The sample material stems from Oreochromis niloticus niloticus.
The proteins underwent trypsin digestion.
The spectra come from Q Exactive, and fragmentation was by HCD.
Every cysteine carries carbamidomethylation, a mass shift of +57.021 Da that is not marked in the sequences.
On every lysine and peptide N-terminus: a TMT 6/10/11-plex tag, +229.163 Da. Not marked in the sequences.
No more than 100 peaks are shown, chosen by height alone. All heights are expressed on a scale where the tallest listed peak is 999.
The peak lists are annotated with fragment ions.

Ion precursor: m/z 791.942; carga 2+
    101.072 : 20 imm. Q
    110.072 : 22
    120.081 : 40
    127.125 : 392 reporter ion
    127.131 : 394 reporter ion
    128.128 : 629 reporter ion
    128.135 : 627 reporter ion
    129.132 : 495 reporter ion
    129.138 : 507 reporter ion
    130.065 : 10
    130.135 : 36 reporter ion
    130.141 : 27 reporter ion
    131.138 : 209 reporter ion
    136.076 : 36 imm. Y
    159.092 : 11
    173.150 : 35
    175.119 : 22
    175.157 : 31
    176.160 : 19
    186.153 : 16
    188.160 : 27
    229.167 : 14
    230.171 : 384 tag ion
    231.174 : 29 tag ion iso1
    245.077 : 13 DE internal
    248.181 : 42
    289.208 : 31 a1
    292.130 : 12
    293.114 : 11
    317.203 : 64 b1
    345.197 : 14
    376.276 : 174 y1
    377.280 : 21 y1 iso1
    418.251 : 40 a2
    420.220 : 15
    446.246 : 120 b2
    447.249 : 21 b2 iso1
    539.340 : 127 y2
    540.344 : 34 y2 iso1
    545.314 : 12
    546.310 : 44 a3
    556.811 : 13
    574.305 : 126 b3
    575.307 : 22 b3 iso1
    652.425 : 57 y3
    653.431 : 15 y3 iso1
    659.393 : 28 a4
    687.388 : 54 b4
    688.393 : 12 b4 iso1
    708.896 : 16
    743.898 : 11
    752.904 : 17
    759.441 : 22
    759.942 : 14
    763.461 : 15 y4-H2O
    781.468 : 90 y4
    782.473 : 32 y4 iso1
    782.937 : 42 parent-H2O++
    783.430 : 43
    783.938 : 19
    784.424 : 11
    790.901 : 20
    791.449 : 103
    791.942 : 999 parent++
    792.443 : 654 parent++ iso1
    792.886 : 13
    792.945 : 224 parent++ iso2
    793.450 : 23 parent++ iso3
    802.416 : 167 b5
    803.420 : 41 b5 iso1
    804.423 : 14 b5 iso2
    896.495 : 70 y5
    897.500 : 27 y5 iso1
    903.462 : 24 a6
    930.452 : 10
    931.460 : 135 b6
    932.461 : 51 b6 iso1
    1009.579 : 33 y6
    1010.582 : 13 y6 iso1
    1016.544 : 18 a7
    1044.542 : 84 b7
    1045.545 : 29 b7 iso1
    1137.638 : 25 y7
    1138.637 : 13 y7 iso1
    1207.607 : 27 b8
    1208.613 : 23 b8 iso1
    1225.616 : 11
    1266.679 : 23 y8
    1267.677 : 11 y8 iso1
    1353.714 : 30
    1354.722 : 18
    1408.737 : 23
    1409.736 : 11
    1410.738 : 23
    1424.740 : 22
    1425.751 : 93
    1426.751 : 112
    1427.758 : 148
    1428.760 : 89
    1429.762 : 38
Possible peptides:
- SEQIDEIYK (near certain)
Modified residues: only the fixed ones
Calculated monoisotopic mass: 1581.8656 Da
Bonds covered: 8 of 8
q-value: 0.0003
Protein: Phospholipase A and acyltransferase 1-like (plaat1l, I3J6U5)
Organism: Oreochromis niloticus
Order not shown by the fragments: none